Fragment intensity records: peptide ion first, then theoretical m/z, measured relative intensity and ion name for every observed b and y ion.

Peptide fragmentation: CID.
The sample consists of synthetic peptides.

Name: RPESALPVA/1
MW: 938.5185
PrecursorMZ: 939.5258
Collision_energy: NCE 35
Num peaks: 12
286.176 5 y3
383.204 36 b3
399.260 2 y4
470.236 26 b4
470.297 26 y5
541.273 28 b5
557.329 1 y6
654.357 64 b6
686.372 1 y7
751.410 7 b7
783.425 13 y8
850.478 100 b8

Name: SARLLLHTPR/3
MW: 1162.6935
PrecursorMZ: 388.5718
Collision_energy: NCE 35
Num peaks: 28
158.092 1 b3 2+
159.076 3 b2
175.119 13 y1
187.113 2 y3 2+
255.643 58 y4 2+
271.176 6 b5 2+
272.172 33 y2
312.185 9 y5 2+
315.178 6 b3
327.719 7 b6 2+
368.727 8 y6 2+
373.219 100 y3
396.248 25 b7 2+
425.269 8 y7 2+
428.262 8 b4
446.772 25 b8 2+
495.298 9 b9 2+
503.319 4 y8 2+
510.278 50 y4
538.838 1 y9 2+
541.346 59 b5
623.362 5 y5
654.430 89 b6
736.446 1 y6
791.489 1 b7
849.531 1 y7
892.536 1 b8
989.589 1 b9

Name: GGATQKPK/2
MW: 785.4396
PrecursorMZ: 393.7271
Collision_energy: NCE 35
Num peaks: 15
147.113 10 y1
186.087 17 b3
244.166 69 y2
287.135 29 b4
301.187 44 y5 2+
320.674 9 b7 2+
336.706 100 y6 2+
365.216 17 y7 2+
372.261 30 y3
415.194 20 b5
500.319 76 y4
543.289 9 b6
601.367 97 y5
640.341 17 b7
672.404 11 y6

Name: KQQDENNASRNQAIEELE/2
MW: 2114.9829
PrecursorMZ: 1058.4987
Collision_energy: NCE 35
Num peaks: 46
385.219 1 b3
390.187 1 y3
500.246 20 b4
508.226 1 b9 2+
519.230 3 y4
551.280 1 y9 2+
586.276 1 b10 2+
629.289 5 b5
630.315 1 y11 2+
632.314 2 y5
643.298 3 b11 2+
687.336 1 y12 2+
703.351 4 y6
707.327 5 b12 2+
742.845 21 b13 2+
743.332 21 b6
744.358 3 y13 2+
799.388 63 b14 2+
831.409 2 y7
857.375 6 b7
863.909 64 b15 2+
866.393 1 y15 2+
928.412 77 b8
928.430 77 b16 2+
930.422 3 y16 2+
945.452 4 y8
984.972 100 b17 2+
994.451 16 y17 2+
1015.444 3 b9
1101.553 9 y9
1171.545 11 b10
1188.585 15 y10
1259.623 10 y11
1285.588 11 b11
1373.666 8 y12
1413.646 14 b12
1484.684 14 b13
1487.708 13 y13
1597.768 12 b14
1616.751 34 y14
1726.810 1 b15
1731.778 7 y15
1855.853 1 b16
1859.837 4 y16
1968.937 1 b17
1987.895 1 y17

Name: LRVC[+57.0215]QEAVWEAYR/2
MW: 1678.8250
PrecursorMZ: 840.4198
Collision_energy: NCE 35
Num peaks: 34
270.192 8 b2
338.182 6 y2
369.261 3 b3
409.219 55 y3
412.208 1 y6 2+
429.219 2 b7 2+
447.727 1 y7 2+
478.753 2 b8 2+
512.248 2 y8 2+
529.292 5 b4
538.262 15 y4
571.792 5 b9 2+
576.278 1 y9 2+
636.314 7 b10 2+
656.293 4 y10 2+
657.350 9 b5
671.832 6 b11 2+
705.827 2 y11 2+
724.341 52 y5
753.364 2 b12 2+
783.878 7 y12 2+
786.393 53 b6
823.410 50 y6
857.430 18 b7
894.447 84 y7
956.498 68 b8
1023.489 32 y8
1142.578 33 b9
1151.548 25 y9
1271.620 100 b10
1311.579 34 y10
1342.657 31 b11
1410.647 49 y11
1505.721 35 b12

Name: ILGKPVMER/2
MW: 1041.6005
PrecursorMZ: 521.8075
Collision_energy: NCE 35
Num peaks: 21
175.119 26 y1
227.175 12 b2
255.176 2 b5 2+
284.197 3 b3
304.162 4 y2
316.165 5 y5 2+
370.230 6 b7 2+
380.213 4 y6 2+
408.723 77 y7 2+
412.292 3 b4
435.202 68 y3
465.265 100 y8 2+
509.345 9 b5
534.270 1 y4
608.413 24 b6
631.323 3 y5
739.453 6 b7
759.418 3 y6
816.440 24 y7
868.496 23 b8
929.524 3 y8

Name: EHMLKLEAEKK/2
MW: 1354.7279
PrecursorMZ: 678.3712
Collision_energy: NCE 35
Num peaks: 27
267.109 14 b2
275.208 16 y2
359.211 1 y6 2+
376.710 1 b6 2+
398.149 29 b3
404.250 3 y3
423.258 1 y7 2+
441.231 1 b7 2+
475.287 20 y4
479.800 1 y8 2+
511.233 14 b4
541.271 12 b9 2+
545.320 6 y9 2+
604.330 18 y5
605.318 60 b10 2+
613.850 100 y10 2+
639.328 13 b5
717.414 28 y6
752.412 7 b6
845.509 25 y7
881.455 13 b7
952.492 4 b8
958.593 31 y8
1081.535 32 b9
1089.634 33 y9
1209.630 24 b10
1226.693 1 y10

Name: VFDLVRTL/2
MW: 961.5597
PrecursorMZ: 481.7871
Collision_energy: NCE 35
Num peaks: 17
233.150 7 y2
247.144 31 b2
301.205 1 y5 2+
358.719 1 y6 2+
362.171 26 b3
365.716 1 b6 2+
389.251 27 y3
416.240 6 b7 2+
432.253 4 y7 2+
475.255 1 b4
488.319 36 y4
574.324 12 b5
601.403 19 y5
716.430 100 y6
730.425 12 b6
831.472 5 b7
863.499 6 y7